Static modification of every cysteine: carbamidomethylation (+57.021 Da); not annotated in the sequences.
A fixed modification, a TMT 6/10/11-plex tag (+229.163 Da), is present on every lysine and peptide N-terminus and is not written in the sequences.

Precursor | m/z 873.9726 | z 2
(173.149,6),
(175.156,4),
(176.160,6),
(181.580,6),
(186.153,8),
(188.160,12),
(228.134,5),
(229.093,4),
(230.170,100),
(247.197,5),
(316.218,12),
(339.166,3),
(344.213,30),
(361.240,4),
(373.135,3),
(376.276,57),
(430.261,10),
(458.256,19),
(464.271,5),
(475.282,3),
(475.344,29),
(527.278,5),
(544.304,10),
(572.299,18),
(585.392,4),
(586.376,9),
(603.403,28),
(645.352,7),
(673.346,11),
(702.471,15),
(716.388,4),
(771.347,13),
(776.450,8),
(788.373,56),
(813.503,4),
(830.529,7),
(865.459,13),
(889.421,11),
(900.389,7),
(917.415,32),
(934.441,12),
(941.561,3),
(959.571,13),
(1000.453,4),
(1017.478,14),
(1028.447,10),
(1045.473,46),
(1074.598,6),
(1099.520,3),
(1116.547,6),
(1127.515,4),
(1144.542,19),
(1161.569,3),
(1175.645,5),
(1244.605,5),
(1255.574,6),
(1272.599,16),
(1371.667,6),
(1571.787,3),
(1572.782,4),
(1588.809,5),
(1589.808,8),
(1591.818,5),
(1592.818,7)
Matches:
1. NNNTDEQVQVK (99%)
Chemical formula: C67[13C]8H125N19[15N]2O26
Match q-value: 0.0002
Species: Plasmodium falciparum
Assignments:
(173.149,6) "?",
(175.156,4) "?",
(176.160,6) "?",
(181.580,6) "?",
(186.153,8) "?",
(188.160,12) "?",
(228.134,5) "internal QV",
(229.093,4) "internal NN",
(230.170,100) "whole tag",
(247.197,5) "?",
(316.218,12) "a1",
(339.166,3) "?",
(344.213,30) "b1",
(361.240,4) "?",
(373.135,3) "internal DEQ",
(376.276,57) "y1",
(430.261,10) "a2",
(458.256,19) "b2",
(464.271,5) "?",
(475.282,3) "?",
(475.344,29) "y2",
(527.278,5) "?",
(544.304,10) "a3",
(572.299,18) "b3",
(585.392,4) "y3-H2O",
(586.376,9) "y3-NH3",
(603.403,28) "y3",
(645.352,7) "y9^2",
(673.346,11) "b4",
(702.471,15) "y4",
(716.388,4) "?",
(771.347,13) "b5-NH3",
(776.450,8) "?",
(788.373,56) "b5",
(813.503,4) "y5-NH3",
(830.529,7) "y5",
(865.459,13) "precursor-NH3^2",
(889.421,11) "a6",
(900.389,7) "b6-NH3",
(917.415,32) "b6",
(934.441,12) "?",
(941.561,3) "y6-H2O",
(959.571,13) "y6",
(1000.453,4) "?",
(1017.478,14) "a7",
(1028.447,10) "b7-NH3",
(1045.473,46) "b7",
(1074.598,6) "y7",
(1099.520,3) "?",
(1116.547,6) "a8",
(1127.515,4) "b8-NH3",
(1144.542,19) "b8",
(1161.569,3) "?",
(1175.645,5) "y8",
(1244.605,5) "a9",
(1255.574,6) "b9-NH3",
(1272.599,16) "b9",
(1371.667,6) "b10",
(1571.787,3) "?",
(1572.782,4) "?",
(1588.809,5) "?",
(1589.808,8) "?",
(1591.818,5) "?",
(1592.818,7) "?"

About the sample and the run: The sample comes from Plasmodium falciparum 3D7. Sample conditions: strain: 3D7 DiCre PP7-HA:loxP; material: schizonts (saponin-lysed parasite pellet); medium: RPMI 1640 with Albumax II in human erythrocytes; extract: SMOAC phosphopeptide enrichment, basic reversed-phase fractionation; tmt channels: vehicle (DMSO) vs rapamycin-induced PP7 disruption, 5 each; fraction: fraction 4. enzyme=trypsin. Peptides were fragmented with HCD and the spectra were recorded on Orbitrap Eclipse.